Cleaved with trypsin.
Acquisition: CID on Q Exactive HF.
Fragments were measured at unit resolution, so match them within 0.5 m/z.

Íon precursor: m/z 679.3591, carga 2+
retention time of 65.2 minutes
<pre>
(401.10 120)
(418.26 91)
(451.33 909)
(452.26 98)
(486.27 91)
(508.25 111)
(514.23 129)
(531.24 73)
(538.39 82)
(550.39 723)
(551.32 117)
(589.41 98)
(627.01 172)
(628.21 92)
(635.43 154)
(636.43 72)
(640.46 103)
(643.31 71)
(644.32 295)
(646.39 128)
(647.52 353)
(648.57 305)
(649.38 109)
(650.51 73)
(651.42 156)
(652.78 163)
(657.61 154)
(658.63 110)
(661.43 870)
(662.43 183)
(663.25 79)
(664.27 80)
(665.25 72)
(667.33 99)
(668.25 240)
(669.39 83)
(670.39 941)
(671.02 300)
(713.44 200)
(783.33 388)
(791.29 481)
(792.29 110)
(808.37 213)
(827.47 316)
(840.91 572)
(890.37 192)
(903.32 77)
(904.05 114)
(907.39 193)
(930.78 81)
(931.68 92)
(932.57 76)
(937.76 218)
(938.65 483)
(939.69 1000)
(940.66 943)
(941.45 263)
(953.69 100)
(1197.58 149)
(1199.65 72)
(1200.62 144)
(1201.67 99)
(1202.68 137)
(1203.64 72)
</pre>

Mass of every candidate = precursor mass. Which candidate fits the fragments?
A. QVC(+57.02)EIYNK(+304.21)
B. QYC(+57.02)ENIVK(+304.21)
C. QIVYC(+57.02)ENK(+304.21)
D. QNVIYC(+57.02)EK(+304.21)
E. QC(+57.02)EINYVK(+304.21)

E
Matched b and y ions per candidate: 3 for A, 6 for B, 3 for C, 4 for D and 9 for E.

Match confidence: 99%
What each peak is: 670.39 (p-H2O^2), 451.33 (y1), 550.39 (y2), 791.29 (b6-NH3), 827.47 (y4), 808.37 (b6), 713.44 (y3), 907.39 (b7), 890.37 (b7-NH3), 514.23 (b4-NH3), 401.10 (b3-NH3), 551.32 (y2+i), 792.29 (b6-NH3+i), 452.26 (y1+i), 418.26 (b3), 531.24 (b4)